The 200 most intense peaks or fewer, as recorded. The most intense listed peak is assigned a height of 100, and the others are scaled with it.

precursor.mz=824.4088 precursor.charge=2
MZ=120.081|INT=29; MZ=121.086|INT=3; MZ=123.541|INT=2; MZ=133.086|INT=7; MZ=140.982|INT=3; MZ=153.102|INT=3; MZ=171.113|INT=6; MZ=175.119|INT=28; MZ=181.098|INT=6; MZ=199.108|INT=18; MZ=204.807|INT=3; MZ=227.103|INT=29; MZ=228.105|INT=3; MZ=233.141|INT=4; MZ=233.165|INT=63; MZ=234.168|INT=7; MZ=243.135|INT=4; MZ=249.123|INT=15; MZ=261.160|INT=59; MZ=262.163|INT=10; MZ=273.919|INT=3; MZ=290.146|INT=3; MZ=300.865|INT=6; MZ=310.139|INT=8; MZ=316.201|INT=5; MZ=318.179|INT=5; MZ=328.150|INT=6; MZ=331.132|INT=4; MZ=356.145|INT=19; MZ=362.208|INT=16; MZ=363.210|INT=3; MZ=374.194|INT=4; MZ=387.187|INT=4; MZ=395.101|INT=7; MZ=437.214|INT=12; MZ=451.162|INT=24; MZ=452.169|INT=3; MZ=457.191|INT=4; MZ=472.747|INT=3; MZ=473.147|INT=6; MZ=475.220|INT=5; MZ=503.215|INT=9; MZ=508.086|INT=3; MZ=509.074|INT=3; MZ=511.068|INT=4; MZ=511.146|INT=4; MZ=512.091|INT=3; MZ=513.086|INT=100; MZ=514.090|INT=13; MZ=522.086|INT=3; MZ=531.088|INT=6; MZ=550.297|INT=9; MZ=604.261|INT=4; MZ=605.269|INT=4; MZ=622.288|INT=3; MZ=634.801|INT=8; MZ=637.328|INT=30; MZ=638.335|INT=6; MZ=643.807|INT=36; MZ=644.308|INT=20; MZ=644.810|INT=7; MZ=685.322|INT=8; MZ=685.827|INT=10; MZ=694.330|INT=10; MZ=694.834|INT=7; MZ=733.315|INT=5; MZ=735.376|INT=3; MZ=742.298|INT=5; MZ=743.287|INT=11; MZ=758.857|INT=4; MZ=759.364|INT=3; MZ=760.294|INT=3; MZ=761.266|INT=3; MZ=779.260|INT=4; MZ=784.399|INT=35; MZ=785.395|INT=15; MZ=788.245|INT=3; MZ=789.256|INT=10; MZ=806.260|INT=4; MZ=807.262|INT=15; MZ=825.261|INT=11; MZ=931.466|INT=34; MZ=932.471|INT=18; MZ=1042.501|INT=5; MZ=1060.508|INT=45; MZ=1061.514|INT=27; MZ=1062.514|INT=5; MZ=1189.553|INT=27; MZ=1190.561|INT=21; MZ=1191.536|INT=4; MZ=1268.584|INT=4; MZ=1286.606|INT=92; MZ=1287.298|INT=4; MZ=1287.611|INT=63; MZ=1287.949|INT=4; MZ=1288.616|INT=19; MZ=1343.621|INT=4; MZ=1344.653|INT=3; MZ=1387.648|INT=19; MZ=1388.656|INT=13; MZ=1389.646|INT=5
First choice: LFTPEEFFSIFN(+0.98)R
Posterior probability: 99%
PTMs: deamidation on N12 | Elemental formula: C80H110N16O22 | Monoisotopic mass: 1646.7981 Da | Precursor error: +3.0 ppm | Share of listed intensity explained: 73% | Bonds covered: 11 of 12 | Neutral mass: 1646.803 Da | Residues the ladder does not order: L1-F2
Annotation: 120.081 immonium F, 121.086 immonium F 13C, 171.113 int(TP-CO), 175.119 y1, 181.098 int(TP-H2O), 199.108 int(TP), 227.103 int(PE), 228.105 int(PE) 13C, 233.165 a2, 234.168 a2 13C, 249.123 int(FT), 261.160 b2, 262.163 b2 13C, 290.146 y2, 310.139 int(TPE-H2O), 328.150 int(TPE), 356.145 int(PEE), 362.208 b3, 363.210 b3 13C, 437.214 y3, 457.191 int(TPEE), 475.220 int(FTPE), 503.215 int(PEEF), 550.297 y4, 634.801 y10-H2O++, 637.328 y5, 638.335 y5 13C, 643.807 y10++, 644.308 y10++ 13C, 644.810 y10++ 13C2, 685.322 y11-H2O++, 685.827 y11-H2O++ 13C, 694.330 y11++, 694.834 y11++ 13C, 758.857 y12-H2O++, 759.364 y12-H2O++ 13C, 784.399 y6, 785.395 y6 13C, 931.466 y7, 932.471 y7 13C, 1042.501 y8-H2O, 1060.508 y8, 1061.514 y8 13C, 1062.514 y8 13C2, 1189.553 y9, 1190.561 y9 13C, 1268.584 y10-H2O, 1286.606 y10, 1287.611 y10 13C, 1288.616 y10 13C2, 1387.648 y11, 1388.656 y11 13C

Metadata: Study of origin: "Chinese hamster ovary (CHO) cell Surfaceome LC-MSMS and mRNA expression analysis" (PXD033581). Source organism: Cricetulus griseus. Sample details: strain: CHO cells; material: cells; extract: cell surface capture N-glycopeptides (biotin hydrazide, streptavidin, PNGaseF release). Digested with trypsin. Note that the instrument was Q Exactive HF-X.